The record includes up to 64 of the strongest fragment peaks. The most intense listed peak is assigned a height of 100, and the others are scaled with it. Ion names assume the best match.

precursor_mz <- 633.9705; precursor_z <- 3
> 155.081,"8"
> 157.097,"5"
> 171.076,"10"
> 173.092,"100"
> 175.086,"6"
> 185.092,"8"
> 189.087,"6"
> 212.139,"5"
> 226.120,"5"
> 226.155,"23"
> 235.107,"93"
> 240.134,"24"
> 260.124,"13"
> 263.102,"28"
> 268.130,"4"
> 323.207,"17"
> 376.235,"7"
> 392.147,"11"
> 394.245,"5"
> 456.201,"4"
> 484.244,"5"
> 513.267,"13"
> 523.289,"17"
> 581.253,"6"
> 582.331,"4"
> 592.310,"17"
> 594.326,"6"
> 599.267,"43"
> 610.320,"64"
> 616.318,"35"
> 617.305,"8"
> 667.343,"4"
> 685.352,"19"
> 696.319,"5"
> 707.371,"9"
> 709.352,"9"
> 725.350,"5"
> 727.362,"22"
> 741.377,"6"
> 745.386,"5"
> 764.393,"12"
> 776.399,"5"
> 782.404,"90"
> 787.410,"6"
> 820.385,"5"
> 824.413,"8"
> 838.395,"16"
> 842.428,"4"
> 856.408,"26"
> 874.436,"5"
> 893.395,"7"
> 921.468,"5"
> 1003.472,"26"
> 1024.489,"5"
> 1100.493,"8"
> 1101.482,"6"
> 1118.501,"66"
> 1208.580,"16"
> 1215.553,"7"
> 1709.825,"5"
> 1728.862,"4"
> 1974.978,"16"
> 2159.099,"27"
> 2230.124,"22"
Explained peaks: y2-H2O at 155.081 | internal SP-CO at 157.097 | y2 at 173.092 | internal SP at 185.092 | internal KP at 226.155 | a2 at 235.107 | y3 at 260.124 | b2 at 263.102 | internal PPK at 323.207 | b3 at 392.147 | internal PPKA at 394.245 | internal PKEE at 484.244 | internal PKAES at 513.267 | internal PPKAE at 523.289 | internal PKEED at 599.267 | internal PPKAES at 610.320 | y7-H2O at 667.343 | y7 at 685.352 | internal PKEEDP at 696.319 | b6 at 745.386 | y8-H2O at 764.393 | y8 at 782.404 | b7 at 874.436 | b8 at 1003.472 | b9-H2O at 1100.493 | b9-NH3 at 1101.482 | b9 at 1118.501 | b10 at 1215.553
Peptide call: DFEKPKEEDPPKAESPG
Posterior probability: 99%
Chemical formula: C83H126N20O31; Precursor error: -0.1 ppm; Explained intensity: 65%; Backbone bonds with an ion: 9 of 16; Source protein: Enamelin (ENAM, Q9NRM1); Precursor neutral mass: 1898.890 Da; Order not shown by the fragments: D1-F2, K4-K6, P11-E14, P16-G17

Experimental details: Source species: Homo sapiens. Conditions of this sample: material: tooth enamel (archaeological remains). No protease step here; the peptides were measured undigested. The instrument used was Q Exactive.